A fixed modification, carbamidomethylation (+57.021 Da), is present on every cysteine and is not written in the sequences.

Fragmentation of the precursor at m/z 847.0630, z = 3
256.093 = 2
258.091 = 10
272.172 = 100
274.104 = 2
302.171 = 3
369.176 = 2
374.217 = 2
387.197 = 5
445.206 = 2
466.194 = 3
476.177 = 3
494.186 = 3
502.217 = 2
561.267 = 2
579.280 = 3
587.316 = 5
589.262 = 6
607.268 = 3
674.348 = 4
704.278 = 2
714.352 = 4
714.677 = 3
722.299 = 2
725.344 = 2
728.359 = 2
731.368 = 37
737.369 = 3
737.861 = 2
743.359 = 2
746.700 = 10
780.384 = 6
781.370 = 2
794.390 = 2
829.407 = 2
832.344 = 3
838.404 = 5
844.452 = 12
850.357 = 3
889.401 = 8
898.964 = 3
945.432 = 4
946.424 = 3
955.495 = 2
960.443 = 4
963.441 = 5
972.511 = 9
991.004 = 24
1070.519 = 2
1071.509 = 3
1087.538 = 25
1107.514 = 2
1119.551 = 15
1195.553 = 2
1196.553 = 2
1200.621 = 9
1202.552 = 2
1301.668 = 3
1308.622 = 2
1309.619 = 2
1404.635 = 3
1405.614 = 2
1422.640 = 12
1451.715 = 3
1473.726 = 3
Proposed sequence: LTSSASSMWTANAATVAPSADTADGR
Conf.: 60%
Measured neutral mass: 2538.167 Da
Interpreted peaks: b3 302.171 | y9++ 445.206 | y5-NH3 502.217 | y9 889.401 | y10 960.443

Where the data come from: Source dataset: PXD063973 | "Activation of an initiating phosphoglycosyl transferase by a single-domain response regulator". The sample was prepared from Myxococcus xanthus DK 1622. Sample details: strain: DK1622 background; material: cells. Protease for the digest: trypsin. These are HCD spectra acquired on Orbitrap Exploris 480.